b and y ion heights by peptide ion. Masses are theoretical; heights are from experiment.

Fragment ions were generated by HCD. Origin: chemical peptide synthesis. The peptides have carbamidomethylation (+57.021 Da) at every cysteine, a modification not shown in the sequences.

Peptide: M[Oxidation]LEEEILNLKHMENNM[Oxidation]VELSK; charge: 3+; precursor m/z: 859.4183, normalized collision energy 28
147.113 20 y1
234.145 33 y2
261.127 94 b2
347.229 24 y3
390.169 58 b3
476.271 39 y4
648.255 21 b5
674.305 26 y11(2+)
738.353 23 y12(2+)
851.916 19 y14(2+)
908.458 68 y15(2+)
965.000 43 y16(2+)
1029.522 57 y17(2+)
1094.043 73 y18(2+)
1158.564 100 y19(2+)
1210.544 24 y10
1347.603 28 y11

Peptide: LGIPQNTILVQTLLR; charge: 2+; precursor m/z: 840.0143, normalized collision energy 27
171.113 1 b2
175.119 1 y1
284.197 1 b3
288.203 1 y2
381.250 1 b4
401.287 1 y3
502.335 2 y4
509.308 1 b5
623.351 1 b6
630.393 5 y5
649.893 1 y11(2+)
698.420 100 y12(2+)
724.399 1 b7
729.462 6 y6
754.962 5 y13(2+)
783.472 1 y14(2+)
837.483 1 b8
842.546 12 y7
950.567 1 b9
955.630 6 y8
1049.635 1 b10
1056.678 5 y9
1170.720 9 y10
1177.694 1 b11
1298.779 2 y11
1395.832 8 y12

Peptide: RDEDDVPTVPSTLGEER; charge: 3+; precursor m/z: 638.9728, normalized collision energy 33
175.119 7 y1
272.135 1 b2
304.162 7 y2
316.120 1 b5(2+)
365.654 1 b6(2+)
414.180 1 b7(2+)
444.725 30 y8(2+)
464.704 2 b8(2+)
490.226 14 y4
494.259 3 y9(2+)
516.205 5 b4
593.309 1 y11(2+)
603.310 8 y5
631.232 37 b5
642.843 1 y12(2+)
704.357 13 y6
730.300 54 b6
791.389 20 y7
888.442 100 y8
928.401 19 b8
987.511 3 y9
1027.469 17 b9
1088.558 3 y10
1185.611 2 y11

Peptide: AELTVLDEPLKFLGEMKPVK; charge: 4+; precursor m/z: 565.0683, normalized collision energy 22
147.113 2 y1
201.087 46 b2
314.171 10 b3
415.219 4 b4
462.944 3 y12(3+)
505.958 2 y13(3+)
514.287 5 b5
544.301 6 y14(3+)
581.995 30 y15(3+)
615.018 29 y16(3+)
648.701 62 y17(3+)
686.395 100 y18(3+)
693.913 4 y12(2+)
729.410 7 y19(3+)
788.433 4 y7
815.947 7 y14(2+)
872.489 14 y15(2+)
922.023 3 y16(2+)

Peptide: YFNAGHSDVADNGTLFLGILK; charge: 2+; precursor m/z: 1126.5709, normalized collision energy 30
147.113 63 y1
260.197 82 y2
373.281 19 y3
425.182 39 b3
430.302 100 y4
543.386 88 y5
690.299 61 b6
690.455 36 y6
725.305 27 b14(2+)
850.454 25 y16(2+)
892.358 52 b8
991.427 67 b9
1062.464 28 b10
1075.651 30 y10
1177.491 33 b11
1261.715 32 y12
1475.810 27 y14

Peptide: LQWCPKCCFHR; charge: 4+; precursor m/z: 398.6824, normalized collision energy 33
156.593 2 y2(2+)
175.119 62 y1
230.127 2 y3(2+)
242.150 8 b2
310.142 2 y4(2+)
312.178 30 y2
335.490 7 y7(3+)
388.833 7 y8(3+)
390.157 12 y5(2+)
454.205 39 y6(2+)
459.246 24 y3
473.204 2 b10(3+)
502.731 100 y7(2+)
582.747 36 y8(2+)
619.277 33 y4
675.786 1 y9(2+)
779.308 86 y5
907.403 21 y6
1004.455 8 y7